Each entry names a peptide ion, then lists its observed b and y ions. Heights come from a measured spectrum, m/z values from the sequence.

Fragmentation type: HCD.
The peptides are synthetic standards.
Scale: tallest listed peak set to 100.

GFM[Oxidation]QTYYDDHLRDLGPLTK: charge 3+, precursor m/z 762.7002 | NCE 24
• [147.113 6] [y1+]
• [205.097 19] [b2+]
• [248.160 8] [y2+]
• [352.133 35] [b3+]
• [450.269 3] [y8++]
• [458.297 3] [y4+]
• [480.191 9] [b4+]
• [506.811 3] [y9++]
• [515.319 3] [y5+]
• [575.341 21] [y10++]
• [581.239 16] [b5+]
• [628.403 10] [y6+]
• [632.854 16] [y11++]
• [690.367 21] [y12++]
• [744.302 4] [b6+]
• [771.899 61] [y13++]
• [829.849 3] [b13++]
• [853.431 95] [y14++]
• [903.955 100] [y15++]
• [907.365 1] [b7+]
• [967.984 95] [y16++]
• [1041.502 31] [y17++]
• [1070.494 3] [b18++]
• [1149.674 1] [y10+]

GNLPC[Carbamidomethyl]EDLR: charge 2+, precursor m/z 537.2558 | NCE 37
• [172.072 79] [b2+]
• [175.119 14] [y1+]
• [285.156 4] [b3+]
• [288.203 83] [y2+]
• [346.655 1] [y5++]
• [395.182 35] [y6++]
• [403.230 7] [y3+]
• [451.724 1] [y7++]
• [532.273 11] [y4+]
• [692.303 40] [y5+]
• [789.356 100] [y6+]
• [902.440 4] [y7+]

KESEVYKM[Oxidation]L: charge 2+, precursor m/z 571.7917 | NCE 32
• [132.102 3] [y1+]
• [258.145 17] [b2+]
• [279.137 68] [y2+]
• [345.177 6] [b3+]
• [407.232 41] [y3+]
• [432.727 1] [b7++]
• [570.296 32] [y4+]
• [573.288 36] [b5+]
• [669.364 14] [y5+]
• [736.351 55] [b6+]
• [798.407 4] [y6+]
• [864.446 100] [b7+]
• [885.439 35] [y7+]
• [1014.481 23] [y8+]

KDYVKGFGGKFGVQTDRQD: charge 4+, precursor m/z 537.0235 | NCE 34
• [134.045 45] [y1+]
• [244.129 36] [b2+]
• [262.103 5] [y2+]
• [346.192 5] [b6++]
• [381.672 9] [y6++]
• [407.193 18] [b3+]
• [418.204 45] [y3+]
• [461.919 9] [b13+++]
• [506.261 32] [b4+]
• [540.795 5] [b10++]
• [547.278 32] [y15+++]
• [580.301 9] [y16+++]
• [597.299 14] [y10++]
• [614.330 18] [b11++]
• [625.810 14] [y11++]
• [634.279 100] [y5+]
• [634.655 14] [y17+++]
• [642.840 5] [b12++]
• [654.321 59] [y12++]
• [672.997 41] [y18+++]
• [692.375 9] [b13++]
• [727.855 18] [y13++]
• [756.365 82] [y14++]
• [762.338 64] [y6+]
• [820.413 27] [y15++]
• [861.406 9] [y7+]
• [918.428 32] [y8+]
• [1065.496 27] [y9+]

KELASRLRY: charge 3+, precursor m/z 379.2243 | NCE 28
• [383.222 4] [y6++]
• [439.764 33] [y7++]
• [451.266 2] [y3+]
• [504.285 100] [y8++]

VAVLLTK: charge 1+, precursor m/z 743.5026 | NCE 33
• [147.113 11] [y1+]
• [171.113 24] [b2+]
• [248.160 32] [y2+]
• [270.181 100] [b3+]
• [361.245 43] [y3+]
• [383.265 63] [b4+]
• [474.329 34] [y4+]
• [496.349 14] [b5+]
• [573.397 13] [y5+]
• [597.397 5] [b6+]
• [644.434 4] [y6+]

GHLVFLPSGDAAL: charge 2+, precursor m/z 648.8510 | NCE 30
• [132.102 22] [y1+]
• [195.088 9] [b2+]
• [203.139 24] [y2+]
• [274.176 1] [y3+]
• [308.172 16] [b3+]
• [334.200 2] [b6++]
• [382.726 6] [b7++]
• [407.240 16] [b4+]
• [426.242 4] [b8++]
• [512.267 15] [b10++]
• [547.785 6] [b11++]
• [554.309 28] [b5+]
• [630.309 20] [y7+]
• [667.393 100] [b6+]
• [743.393 3] [y8+]
• [764.445 2] [b7+]
• [851.477 3] [b8+]
• [908.499 2] [b9+]
• [1023.526 18] [b10+]
• [1094.563 15] [b11+]
• [1165.600 8] [b12+]

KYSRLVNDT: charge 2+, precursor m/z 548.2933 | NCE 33
• [120.066 30] [y1+]
• [235.092 25] [y2+]
• [292.166 12] [b2+]
• [324.695 2] [b5++]
• [349.135 12] [y3+]
• [374.229 11] [b6++]
• [431.251 21] [b7++]
• [448.204 2] [y4+]
• [488.764 100] [b8++]
• [535.299 9] [b4+]
• [648.383 7] [b5+]
• [717.389 5] [y6+]
• [747.451 25] [b6+]
• [804.421 77] [y7+]
• [861.494 14] [b7+]
• [967.484 100] [y8+]
• [976.521 11] [b8+]